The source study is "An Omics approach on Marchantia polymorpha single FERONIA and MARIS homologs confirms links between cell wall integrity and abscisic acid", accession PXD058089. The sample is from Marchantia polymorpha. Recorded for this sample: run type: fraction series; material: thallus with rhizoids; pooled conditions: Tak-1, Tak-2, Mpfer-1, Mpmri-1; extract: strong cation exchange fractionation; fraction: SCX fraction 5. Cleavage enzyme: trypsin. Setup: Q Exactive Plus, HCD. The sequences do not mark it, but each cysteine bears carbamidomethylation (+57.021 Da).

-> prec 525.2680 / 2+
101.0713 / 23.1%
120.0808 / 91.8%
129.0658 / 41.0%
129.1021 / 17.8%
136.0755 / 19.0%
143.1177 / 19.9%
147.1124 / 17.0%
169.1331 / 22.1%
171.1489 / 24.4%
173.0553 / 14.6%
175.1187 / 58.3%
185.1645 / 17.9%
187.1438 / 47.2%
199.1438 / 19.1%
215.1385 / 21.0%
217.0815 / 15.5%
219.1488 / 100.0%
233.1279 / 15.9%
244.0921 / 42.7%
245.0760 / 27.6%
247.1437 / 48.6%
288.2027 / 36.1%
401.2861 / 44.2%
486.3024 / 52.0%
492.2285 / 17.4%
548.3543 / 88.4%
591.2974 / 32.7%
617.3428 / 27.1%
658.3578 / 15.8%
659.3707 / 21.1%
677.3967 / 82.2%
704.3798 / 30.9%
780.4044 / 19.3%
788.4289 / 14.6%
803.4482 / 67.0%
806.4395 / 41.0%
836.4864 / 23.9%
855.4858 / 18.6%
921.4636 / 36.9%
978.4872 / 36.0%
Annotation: y(1) +R at 175.12, y(2) +L at 288.20, y(3) +L at 401.29, y(4) +F at 548.35, y(5) +E at 677.40, y(6) +E at 806.44, y(7) +D at 921.46, y(8) +G at 978.49, b(2) +AG at 129.07, b(3) +D at 244.09, y(6)-H2O at 788.43, a(2) at 101.07, internal GD at 173.06, internal DE-CO at 217.08, internal DE at 245.08, Imm-F at 120.08
Best candidate: AGDEEFLLR 99%
Elemental formula: C46H72N12O16
Calculated mass: 1048.5189 Da
Precursor error: +2.4 ppm
Backbone bonds with an ion: 8 of 8
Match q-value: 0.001
Probable second peptide in the scan: FVVIVDETK/2 at m/z 525.30, with y(1) at 147.11, b(2) at 247.14, y(4) at 492.23, y(5) at 591.30, y(6) at 704.38, y(7) at 803.45